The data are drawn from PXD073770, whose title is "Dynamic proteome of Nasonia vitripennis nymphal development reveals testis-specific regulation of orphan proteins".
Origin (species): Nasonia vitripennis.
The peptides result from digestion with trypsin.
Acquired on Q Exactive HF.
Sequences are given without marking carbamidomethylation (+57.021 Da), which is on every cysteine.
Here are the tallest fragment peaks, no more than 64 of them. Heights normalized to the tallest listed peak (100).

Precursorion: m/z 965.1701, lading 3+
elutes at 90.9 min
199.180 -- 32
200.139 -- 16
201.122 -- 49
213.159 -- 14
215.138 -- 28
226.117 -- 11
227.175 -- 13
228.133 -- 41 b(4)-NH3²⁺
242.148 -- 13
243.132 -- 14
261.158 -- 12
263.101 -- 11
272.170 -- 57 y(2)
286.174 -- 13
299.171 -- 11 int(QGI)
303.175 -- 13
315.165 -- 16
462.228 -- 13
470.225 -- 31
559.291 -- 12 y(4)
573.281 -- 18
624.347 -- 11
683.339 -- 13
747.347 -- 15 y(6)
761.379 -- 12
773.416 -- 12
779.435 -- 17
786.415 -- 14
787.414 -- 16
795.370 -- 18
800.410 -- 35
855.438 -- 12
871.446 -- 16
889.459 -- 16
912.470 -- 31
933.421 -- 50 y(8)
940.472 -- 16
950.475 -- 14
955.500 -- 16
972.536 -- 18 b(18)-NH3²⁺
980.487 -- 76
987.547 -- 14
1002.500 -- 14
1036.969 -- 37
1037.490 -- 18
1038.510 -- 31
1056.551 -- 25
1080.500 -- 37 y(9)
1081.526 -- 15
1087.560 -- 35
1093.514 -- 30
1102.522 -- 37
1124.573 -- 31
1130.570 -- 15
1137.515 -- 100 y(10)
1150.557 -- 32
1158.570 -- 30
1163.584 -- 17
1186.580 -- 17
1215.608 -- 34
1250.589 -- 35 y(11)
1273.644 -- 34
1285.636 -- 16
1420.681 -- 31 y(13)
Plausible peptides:
  TELKQQGITDVFIGLIGFGEGMTWPR [0.90]
Modifications: none
Error: +1.4 ppm
Cleavages seen: 8 of 25
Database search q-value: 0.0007
Protein match: Apolipophorins (100120378, A0A7M7G5E8)
Taxon: Nasonia vitripennis